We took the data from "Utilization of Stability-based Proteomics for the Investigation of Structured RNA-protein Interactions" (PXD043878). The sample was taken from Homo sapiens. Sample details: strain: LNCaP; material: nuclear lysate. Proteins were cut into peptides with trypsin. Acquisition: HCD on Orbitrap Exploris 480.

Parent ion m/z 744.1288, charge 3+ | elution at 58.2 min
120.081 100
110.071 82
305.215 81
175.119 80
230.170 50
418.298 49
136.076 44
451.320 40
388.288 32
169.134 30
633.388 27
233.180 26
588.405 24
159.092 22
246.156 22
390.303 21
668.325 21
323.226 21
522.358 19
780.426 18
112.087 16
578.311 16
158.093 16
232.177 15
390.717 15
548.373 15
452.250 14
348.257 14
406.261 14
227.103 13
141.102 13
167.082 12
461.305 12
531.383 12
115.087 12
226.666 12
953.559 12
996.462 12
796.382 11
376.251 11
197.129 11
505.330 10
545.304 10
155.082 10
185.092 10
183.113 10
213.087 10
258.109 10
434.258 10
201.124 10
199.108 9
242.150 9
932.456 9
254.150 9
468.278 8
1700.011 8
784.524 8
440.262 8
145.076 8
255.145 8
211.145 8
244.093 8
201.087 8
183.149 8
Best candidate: (+304.21)-LLGPVLVK(+304.21)QELGEAR 0.99
Modified residues: a TMTpro tag on the N-terminus and a TMTpro tag on K8
Elemental formula: C89[13C]14H178N22[15N]4O27
Monoisotopic mass: 2229.3706 Da
Intensity explained: 27%
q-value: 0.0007
Protein: Prefoldin subunit 6 (PFDN6, O15212)
Measured neutral mass: 2229.365 Da
Order taken from the database: P4-V5, L6-E10, L11-E13
Fragment annotation: 175.12 -> y1+ +R | 246.16 -> y2+ +A | 545.30 -> y5+ +LGE | 1700.01 -> y13+ | 418.30 -> b1+ +(+304.21)-L | 531.38 -> b2+ +L | 588.41 -> b3+ +G | 784.52 -> b5+ +PV | 158.09 -> y1-NH3+ | 390.30 -> a1+ | 112.09 -> Imm-R-NH3 | 305.22 -> intact tag